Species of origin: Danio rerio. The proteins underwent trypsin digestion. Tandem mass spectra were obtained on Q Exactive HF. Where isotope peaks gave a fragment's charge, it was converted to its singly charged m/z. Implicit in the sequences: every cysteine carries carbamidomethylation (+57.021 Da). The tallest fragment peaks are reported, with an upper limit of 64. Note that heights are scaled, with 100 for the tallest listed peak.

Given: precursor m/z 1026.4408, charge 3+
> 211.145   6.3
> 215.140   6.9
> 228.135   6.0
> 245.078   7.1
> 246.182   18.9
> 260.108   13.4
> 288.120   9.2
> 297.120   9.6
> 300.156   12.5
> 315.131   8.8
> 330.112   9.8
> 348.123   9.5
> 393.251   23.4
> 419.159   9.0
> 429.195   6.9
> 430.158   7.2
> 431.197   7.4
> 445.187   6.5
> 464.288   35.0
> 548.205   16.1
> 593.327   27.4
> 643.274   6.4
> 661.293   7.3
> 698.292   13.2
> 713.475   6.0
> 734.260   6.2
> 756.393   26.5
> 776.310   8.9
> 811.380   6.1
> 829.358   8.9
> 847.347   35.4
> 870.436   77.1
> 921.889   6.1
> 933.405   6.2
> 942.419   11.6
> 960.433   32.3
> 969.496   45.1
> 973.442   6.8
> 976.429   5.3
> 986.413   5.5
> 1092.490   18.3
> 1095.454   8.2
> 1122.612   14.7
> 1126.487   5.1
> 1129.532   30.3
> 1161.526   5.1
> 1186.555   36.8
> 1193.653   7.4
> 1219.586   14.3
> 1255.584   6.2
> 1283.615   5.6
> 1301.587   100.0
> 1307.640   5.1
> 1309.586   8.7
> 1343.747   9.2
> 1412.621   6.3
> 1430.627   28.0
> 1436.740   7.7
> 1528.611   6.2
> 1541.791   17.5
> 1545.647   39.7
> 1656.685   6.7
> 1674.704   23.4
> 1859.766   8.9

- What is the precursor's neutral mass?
  With 1.00728 as the proton mass, (m/z − 1.00728) × 3 = 3076.301 Da.

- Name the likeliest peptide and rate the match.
  MSEAEIDALMQGQEDENGCVNYEAFVK (99%)

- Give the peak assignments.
  246.18: y2, 393.25: y3, 464.29: y4, 593.33: y5, 756.39: y6, 870.44: y7, 969.50: y8, 1129.53: y9, 1186.56: y10, 348.12: b3, 419.16: b4, 548.21: b5, 661.29: b6, 776.31: b7, 847.35: b8, 960.43: b9, 1412.62: y12-NH3, 1656.69: y14-NH3, 330.11: b3-H2O, 643.27: b6-H2O, 942.42: b9-H2O, 245.08: internal-ED, 260.11: internal-MQ, 288.12: internal-SEA, 297.12: internal-GQE-H2O, 300.16: internal-IDA, 315.13: internal-GQE, 429.20: internal-AEID, 430.16: internal-GQED, 431.20: internal-DALM, 445.19: internal-MQGQ